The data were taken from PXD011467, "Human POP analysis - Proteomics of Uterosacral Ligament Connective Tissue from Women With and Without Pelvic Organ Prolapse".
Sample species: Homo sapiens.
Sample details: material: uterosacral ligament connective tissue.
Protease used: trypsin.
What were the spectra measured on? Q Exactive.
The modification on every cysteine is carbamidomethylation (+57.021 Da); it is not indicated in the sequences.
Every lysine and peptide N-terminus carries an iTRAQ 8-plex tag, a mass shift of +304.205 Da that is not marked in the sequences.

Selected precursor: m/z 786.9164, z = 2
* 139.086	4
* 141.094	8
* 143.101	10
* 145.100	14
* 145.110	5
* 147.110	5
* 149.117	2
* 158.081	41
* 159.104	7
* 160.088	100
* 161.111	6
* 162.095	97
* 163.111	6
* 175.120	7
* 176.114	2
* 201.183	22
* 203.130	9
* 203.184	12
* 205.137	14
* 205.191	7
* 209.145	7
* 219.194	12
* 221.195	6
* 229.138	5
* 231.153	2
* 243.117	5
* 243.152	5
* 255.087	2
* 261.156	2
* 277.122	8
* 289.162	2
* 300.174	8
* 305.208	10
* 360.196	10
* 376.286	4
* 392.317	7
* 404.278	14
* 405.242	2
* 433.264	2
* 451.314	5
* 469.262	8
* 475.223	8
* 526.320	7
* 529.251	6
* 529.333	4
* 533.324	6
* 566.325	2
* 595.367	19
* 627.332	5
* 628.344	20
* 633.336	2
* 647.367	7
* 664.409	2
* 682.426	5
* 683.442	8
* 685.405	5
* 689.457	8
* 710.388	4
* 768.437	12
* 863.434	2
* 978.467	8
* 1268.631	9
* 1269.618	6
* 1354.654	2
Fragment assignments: {"305.208": "tag ion", "376.286": "a1", "404.278": "b1", "451.314": "y1", "533.324": "b2", "595.367": "y3", "647.367": "b3", "710.388": "y4", "863.434": "b5", "978.467": "b6"}
Top hit: VENSEN(+0.98)GSK
ID confidence: likely, 75%
Could also be: something else, unlikely, 25%